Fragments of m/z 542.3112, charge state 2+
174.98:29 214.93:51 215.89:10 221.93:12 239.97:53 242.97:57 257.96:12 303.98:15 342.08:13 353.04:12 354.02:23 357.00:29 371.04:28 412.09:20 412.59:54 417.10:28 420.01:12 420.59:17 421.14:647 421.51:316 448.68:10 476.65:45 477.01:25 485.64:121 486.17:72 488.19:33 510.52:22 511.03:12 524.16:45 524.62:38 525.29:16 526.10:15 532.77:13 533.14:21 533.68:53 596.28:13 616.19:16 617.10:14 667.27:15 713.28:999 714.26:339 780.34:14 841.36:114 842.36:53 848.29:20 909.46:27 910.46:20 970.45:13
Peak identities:
- 174.98: y1
- 214.93: a2
- 242.97: b2
- 354.02: b3-NH3
- 357.00: y6 2+
- 371.04: b3
- 417.10: y3
- 421.14: y7 2+
- 476.65: y8-H2O 2+
- 485.64: y8 2+
- 488.19: y4
- 533.14: p-H2O 2+
- 667.27: b6
- 713.28: y6
- 714.26: y6 M+1
- 780.34: b7
- 841.36: y7
- 842.36: y7 M+1
- 909.46: b8
- 910.46: b8 M+1
Call: IEKPQALER, firm
Modified residues: none; Molecular formula: C47H82N14O15; Precursor mass error: -0.5 ppm; Backbone bonds with an ion: 7 of 8; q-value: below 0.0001; Order not shown by the fragments: P4-Q5

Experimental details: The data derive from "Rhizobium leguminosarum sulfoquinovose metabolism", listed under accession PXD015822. The sample analysed here came from Rhizobium cf. leguminosarum. The protease used was trypsin. Instrument and fragmentation method: LTQ Orbitrap Elite, CID. Low-resolution MS/MS; allow 0.5 m/z on fragment masses.